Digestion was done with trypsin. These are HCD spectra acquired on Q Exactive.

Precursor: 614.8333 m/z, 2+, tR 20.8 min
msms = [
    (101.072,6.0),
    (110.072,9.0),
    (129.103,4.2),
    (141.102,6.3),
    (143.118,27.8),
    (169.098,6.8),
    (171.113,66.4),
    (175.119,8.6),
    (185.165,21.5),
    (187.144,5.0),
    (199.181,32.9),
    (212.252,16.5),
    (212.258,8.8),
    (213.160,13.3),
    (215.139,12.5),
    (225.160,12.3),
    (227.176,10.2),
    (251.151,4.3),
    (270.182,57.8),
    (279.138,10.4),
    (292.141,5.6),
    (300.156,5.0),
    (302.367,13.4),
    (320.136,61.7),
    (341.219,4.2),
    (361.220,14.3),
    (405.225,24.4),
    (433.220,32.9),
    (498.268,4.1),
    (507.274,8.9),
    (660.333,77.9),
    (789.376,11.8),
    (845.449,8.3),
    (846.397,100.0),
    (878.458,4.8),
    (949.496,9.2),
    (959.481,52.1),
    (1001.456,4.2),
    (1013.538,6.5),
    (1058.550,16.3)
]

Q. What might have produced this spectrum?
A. AVVLGEPSDSVR
Confidence: almost certain

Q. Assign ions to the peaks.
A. 175.12 -> y1 +R, 361.22 -> y3 +SV, 660.33 -> y6 +PSD, 789.38 -> y7 +E, 846.40 -> y8 +G, 959.48 -> y9 +L, 1058.55 -> y10 +V, 171.11 -> b2 +AV, 270.18 -> b3 +V, 143.12 -> a2, 185.17 -> int VL-CO, 213.16 -> int VL, 300.16 -> int LGE